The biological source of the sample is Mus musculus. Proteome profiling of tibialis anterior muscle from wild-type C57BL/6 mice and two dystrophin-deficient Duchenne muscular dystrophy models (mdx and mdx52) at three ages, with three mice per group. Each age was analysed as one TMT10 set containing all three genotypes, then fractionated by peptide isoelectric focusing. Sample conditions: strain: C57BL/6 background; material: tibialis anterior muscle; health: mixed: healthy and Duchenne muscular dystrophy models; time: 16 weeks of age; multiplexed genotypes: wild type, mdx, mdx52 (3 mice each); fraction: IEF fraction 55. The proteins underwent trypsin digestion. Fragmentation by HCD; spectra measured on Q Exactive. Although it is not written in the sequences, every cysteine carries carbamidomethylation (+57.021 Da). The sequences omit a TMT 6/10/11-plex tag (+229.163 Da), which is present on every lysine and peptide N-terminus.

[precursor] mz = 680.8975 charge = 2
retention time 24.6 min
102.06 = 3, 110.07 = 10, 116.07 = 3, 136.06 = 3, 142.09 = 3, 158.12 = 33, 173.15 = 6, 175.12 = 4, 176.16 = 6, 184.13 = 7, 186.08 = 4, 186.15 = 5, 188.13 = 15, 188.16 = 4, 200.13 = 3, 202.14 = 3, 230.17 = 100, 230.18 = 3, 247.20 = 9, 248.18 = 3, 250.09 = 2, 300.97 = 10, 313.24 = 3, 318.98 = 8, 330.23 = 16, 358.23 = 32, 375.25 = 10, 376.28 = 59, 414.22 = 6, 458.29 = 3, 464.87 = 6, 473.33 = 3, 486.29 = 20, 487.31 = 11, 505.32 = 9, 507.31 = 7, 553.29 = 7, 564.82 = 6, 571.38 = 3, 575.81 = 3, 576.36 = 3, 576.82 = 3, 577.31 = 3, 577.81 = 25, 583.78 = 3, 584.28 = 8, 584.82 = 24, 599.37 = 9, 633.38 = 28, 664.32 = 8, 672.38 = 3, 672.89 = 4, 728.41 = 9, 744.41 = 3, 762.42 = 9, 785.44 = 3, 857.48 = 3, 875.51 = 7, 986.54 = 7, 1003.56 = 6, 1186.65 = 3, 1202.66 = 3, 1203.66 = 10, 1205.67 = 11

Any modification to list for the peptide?
No, none.

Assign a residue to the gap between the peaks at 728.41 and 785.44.
Peak-to-peak difference 57.03; matches glycine (G), residue mass 57.02.

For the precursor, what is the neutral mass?
(m/z − 1.00728) × 2 = 1359.780 Da.

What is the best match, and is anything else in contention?
QQLEGAEK
Posterior probability: 0.99

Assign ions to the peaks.
E immonium = 102.06, cleaved tag = 230.17, a1+ = 330.23, b1+ = 358.23, y1+ = 376.28, a2+ = 458.29, b2+ = 486.29, y2-H2O+ = 487.31, y2+ = 505.32, a3+ = 571.38, y3+ = 576.36, b3+ = 599.37, y4+ = 633.38, prec-NH3++ = 672.38, prec-NH3++ M+1 = 672.89, b4+ = 728.41, y5-H2O+ = 744.41, y5+ = 762.42, b5+ = 785.44, y6+ = 875.51, y7-NH3+ = 986.54, y7+ = 1003.56

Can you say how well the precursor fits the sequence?
By calculation the m/z is 680.8955, which means an error of +3.0 ppm.

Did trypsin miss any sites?
None.